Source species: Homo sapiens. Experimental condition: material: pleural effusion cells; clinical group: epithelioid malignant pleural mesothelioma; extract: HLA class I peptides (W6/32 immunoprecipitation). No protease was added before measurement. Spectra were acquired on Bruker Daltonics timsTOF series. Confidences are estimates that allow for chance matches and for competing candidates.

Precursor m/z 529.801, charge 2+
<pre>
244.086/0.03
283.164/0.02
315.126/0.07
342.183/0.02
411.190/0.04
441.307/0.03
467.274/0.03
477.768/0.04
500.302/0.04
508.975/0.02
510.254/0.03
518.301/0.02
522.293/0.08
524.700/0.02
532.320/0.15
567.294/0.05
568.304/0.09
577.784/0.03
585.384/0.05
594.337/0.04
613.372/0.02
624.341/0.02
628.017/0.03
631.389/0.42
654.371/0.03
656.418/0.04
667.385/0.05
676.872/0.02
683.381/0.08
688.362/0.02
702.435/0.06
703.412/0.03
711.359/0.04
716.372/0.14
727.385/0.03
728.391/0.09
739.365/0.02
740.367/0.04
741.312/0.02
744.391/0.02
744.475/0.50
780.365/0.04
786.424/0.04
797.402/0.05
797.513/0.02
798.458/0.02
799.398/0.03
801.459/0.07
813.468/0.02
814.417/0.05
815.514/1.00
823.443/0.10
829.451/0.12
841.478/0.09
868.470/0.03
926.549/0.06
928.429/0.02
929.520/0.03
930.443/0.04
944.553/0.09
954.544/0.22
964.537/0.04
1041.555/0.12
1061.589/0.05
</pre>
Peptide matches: {"NEALVRMLL": "99%"}
Modifications: none | Chemical formula: C46H83N13O13S | Calculated mass: 1057.5954 Da | Cleavages seen: 7 of 8 | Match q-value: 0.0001 | From protein: Ankyrin repeat domain-containing protein 22 (ANKRD22, Q5VYY1) | Observed mass: 1057.587 Da | Order not shown by the fragments: none
Assignments:
<pre>
244.086/0.03 b2
283.164/0.02 n/a
315.126/0.07 b3
342.183/0.02 b6++
411.190/0.04 b4-NH3
441.307/0.03 n/a
467.274/0.03 n/a
477.768/0.04 n/a
500.302/0.04 int. LVRM
508.975/0.02 n/a
510.254/0.03 b5-NH3
518.301/0.02 n/a
522.293/0.08 n/a
524.700/0.02 n/a
532.320/0.15 y4
567.294/0.05 n/a
568.304/0.09 n/a
577.784/0.03 n/a
585.384/0.05 n/a
594.337/0.04 n/a
613.372/0.02 n/a
624.341/0.02 n/a
628.017/0.03 n/a
631.389/0.42 y5
654.371/0.03 n/a
656.418/0.04 n/a
667.385/0.05 n/a
676.872/0.02 n/a
683.381/0.08 b6
688.362/0.02 n/a
702.435/0.06 n/a
703.412/0.03 n/a
711.359/0.04 n/a
716.372/0.14 n/a
727.385/0.03 n/a
728.391/0.09 n/a
739.365/0.02 n/a
740.367/0.04 n/a
741.312/0.02 n/a
744.391/0.02 n/a
744.475/0.50 y6
780.365/0.04 n/a
786.424/0.04 a7
797.402/0.05 b7-NH3
797.513/0.02 n/a
798.458/0.02 n/a
799.398/0.03 n/a
801.459/0.07 n/a
813.468/0.02 n/a
814.417/0.05 b7
815.514/1.00 y7
823.443/0.10 n/a
829.451/0.12 n/a
841.478/0.09 n/a
868.470/0.03 n/a
926.549/0.06 y8-H2O
928.429/0.02 n/a
929.520/0.03 n/a
930.443/0.04 n/a
944.553/0.09 y8
954.544/0.22 n/a
964.537/0.04 n/a
1041.555/0.12 n/a
1061.589/0.05 n/a
</pre>